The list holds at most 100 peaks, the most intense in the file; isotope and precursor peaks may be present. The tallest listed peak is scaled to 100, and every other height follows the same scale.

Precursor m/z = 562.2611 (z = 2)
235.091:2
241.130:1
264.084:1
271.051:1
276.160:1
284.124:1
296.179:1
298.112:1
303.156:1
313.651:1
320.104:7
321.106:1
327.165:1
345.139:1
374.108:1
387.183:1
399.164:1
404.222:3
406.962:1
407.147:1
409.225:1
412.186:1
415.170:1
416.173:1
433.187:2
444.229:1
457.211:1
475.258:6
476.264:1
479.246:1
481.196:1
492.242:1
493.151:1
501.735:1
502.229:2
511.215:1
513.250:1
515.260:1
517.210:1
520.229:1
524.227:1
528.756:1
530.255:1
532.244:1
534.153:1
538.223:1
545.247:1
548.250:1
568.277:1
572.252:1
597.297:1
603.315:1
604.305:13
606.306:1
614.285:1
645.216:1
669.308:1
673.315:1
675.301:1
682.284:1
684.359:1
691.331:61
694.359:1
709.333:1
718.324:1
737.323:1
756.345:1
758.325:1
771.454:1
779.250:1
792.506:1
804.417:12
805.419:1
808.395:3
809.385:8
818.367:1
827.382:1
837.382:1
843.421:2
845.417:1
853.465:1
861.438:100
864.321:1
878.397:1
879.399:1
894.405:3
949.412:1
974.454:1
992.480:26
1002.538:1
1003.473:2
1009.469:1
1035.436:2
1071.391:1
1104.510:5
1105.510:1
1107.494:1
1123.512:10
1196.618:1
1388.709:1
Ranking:
1. MMGLSEAQTR: 0.99
Calculated mass: 1122.5162 Da
Error: -7.6 ppm
Matched intensity: 78%
Cleavages seen: 9 of 9
Protein: 2-methylcitrate dehydratase (PDIGIT_LOCUS12293, A0A9W4UQH8)
Residues: 249-258
Taxon: Periconia digitata
Neutral mass: 1122.508 Da
Fragment assignments:
y2: 276.160
y3: 404.222
y4: 475.258
y5: 604.305
y6: 691.331
y7: 804.417
y8: 861.438
y9: 992.480
b3: 320.104
b4: 433.187
b5: 520.229
b9: 949.412
y6-H2O: 673.315
y8-H2O: 843.421
y9-H2O: 974.454
a2: 235.091
precursor: 1123.512
int GLSE: 387.183
int SEAQ: 416.173
b3 13C: 321.106
y4 13C: 476.264
y7 13C: 805.419

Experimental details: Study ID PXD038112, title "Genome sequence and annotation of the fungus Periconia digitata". The specimen is from Periconia digitata. Recorded for this sample: strain: Y3 (CNCM I-4278); material: mycelium. Protease: trypsin. Acquired on timsTOF Pro.